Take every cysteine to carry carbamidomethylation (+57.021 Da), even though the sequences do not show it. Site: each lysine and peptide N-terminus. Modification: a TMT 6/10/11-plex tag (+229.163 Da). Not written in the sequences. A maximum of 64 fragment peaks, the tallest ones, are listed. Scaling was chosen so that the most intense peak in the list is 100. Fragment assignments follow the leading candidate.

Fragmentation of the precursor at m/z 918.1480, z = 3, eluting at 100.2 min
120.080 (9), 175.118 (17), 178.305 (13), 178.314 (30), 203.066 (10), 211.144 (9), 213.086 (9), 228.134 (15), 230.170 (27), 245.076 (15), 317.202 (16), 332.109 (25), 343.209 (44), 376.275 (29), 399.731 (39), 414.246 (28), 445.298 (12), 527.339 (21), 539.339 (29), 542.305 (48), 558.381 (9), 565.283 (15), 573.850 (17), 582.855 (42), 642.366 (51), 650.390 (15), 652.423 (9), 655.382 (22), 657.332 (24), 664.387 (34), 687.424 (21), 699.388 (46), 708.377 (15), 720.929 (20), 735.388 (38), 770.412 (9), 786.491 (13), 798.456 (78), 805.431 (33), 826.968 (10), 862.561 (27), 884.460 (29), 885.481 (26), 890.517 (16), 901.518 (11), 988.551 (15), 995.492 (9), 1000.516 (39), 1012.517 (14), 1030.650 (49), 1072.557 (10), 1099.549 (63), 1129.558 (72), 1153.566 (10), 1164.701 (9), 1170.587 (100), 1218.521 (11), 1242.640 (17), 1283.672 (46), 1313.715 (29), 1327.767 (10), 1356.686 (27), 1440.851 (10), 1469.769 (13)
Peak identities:
m/z 175.118: y1 +R
m/z 343.209: y3 +PA
m/z 414.246: y4 +A
m/z 542.305: y5 +Q
m/z 657.332: y6 +D
m/z 770.412: y7 +L
m/z 884.460: y8 +N
m/z 1012.517: y9 +Q
m/z 1099.549: y10 +S
m/z 1170.587: y11 +A
m/z 1283.672: y12 +I
m/z 317.202: b1 +S
m/z 527.339: b3 +PI
m/z 642.366: b4 +D
m/z 699.388: b5 +G
m/z 798.456: b6 +V
m/z 885.481: b7 +S
m/z 1000.516: b8 +D
m/z 1129.558: b9 +E
m/z 1242.640: b10 +L
m/z 1356.686: b11 +N
m/z 1469.769: b12 +L
m/z 995.492: y9-NH3
m/z 1153.566: y11-NH3
m/z 203.066: SD internal
m/z 211.144: PI internal
m/z 228.134: LN internal
m/z 245.076: DE internal
m/z 332.109: SDE internal
m/z 230.170: cleaved tag
Suggested sequence: SPIDGVSDELNLIASQNLDQAPAR
Assignment confidence: 99%
Runners-up: -
Chemical formula: C114[13C]4H195N32[15N]O42
Monoisotopic mass: 2751.4242 Da
Precursor mass error: -0.7 ppm
Matched intensity: 58%
Backbone bonds with an ion: 21 of 23
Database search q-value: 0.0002
Neutral mass: 2751.422 Da
Stretches of unproven order: P2-I3, P22-A23

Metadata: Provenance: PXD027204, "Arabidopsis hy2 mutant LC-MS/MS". The sample under study is from Arabidopsis thaliana. Experimental condition: strain: Col-4; material: seedlings; genotype: wild type; medium: half-strength Murashige and Skoog, 1% sucrose, agar; fraction: 5. The digestion used trypsin. Instrument: Orbitrap Fusion Lumos, HCD.